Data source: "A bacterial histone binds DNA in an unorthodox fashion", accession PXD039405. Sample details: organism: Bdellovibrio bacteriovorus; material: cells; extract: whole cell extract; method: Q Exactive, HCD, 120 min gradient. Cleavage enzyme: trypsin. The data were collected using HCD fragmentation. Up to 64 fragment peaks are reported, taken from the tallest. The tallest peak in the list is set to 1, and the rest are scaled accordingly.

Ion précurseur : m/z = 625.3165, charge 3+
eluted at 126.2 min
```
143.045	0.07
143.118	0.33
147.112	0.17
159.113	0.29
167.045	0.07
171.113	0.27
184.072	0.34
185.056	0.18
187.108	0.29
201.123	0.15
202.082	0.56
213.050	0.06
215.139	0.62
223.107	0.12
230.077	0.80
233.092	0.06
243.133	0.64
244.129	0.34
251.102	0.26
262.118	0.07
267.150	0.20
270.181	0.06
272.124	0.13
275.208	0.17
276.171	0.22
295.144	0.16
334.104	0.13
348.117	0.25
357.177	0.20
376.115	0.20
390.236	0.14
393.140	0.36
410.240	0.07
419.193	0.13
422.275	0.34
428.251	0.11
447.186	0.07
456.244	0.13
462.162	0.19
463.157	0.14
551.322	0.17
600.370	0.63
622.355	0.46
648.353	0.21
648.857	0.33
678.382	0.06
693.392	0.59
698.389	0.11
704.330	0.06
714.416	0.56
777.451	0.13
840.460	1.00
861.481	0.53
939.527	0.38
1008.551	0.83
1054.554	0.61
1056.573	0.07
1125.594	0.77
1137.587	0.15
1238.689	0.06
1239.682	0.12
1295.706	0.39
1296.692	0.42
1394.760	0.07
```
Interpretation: NDYSVGLADVFAAEFKK
ID confidence: firm, 99%
Close rivals: none in contention
Modified residues: none
Elemental formula: C86H128N20O27
Mass error: +1.0 ppm
Protein's organism: Bdellovibrio bacteriovorus
Measured neutral mass: 1872.928 Da
Order not shown by the fragments: N1-D2, G6-L7
Marked peaks: {"internal GL-CO": 143.118, "y1": 147.112, "internal SV-CO": 159.113, "internal GL": 171.113, "internal SV": 187.108, "a2": 202.082, "b2-NH3": 213.050, "internal YS-CO": 223.107, "b2": 230.077, "internal YS-H2O": 233.092, "internal SVG": 244.129, "internal YS": 251.102, "internal VGL": 270.181, "internal AAE": 272.124, "y2": 275.208, "internal FK": 276.171, "internal GLAD": 357.177, "b3-NH3": 376.115, "b3": 393.140, "internal FAAE": 419.193, "y3": 422.275, "b4-H2O": 462.162, "y4": 551.322, "y5": 622.355, "y12(2+)": 648.353, "y12(2+)+i": 648.857, "y6": 693.392, "y7": 840.460, "y8": 939.527, "y9": 1054.554, "y10": 1125.594, "y12": 1295.706, "y13": 1394.760}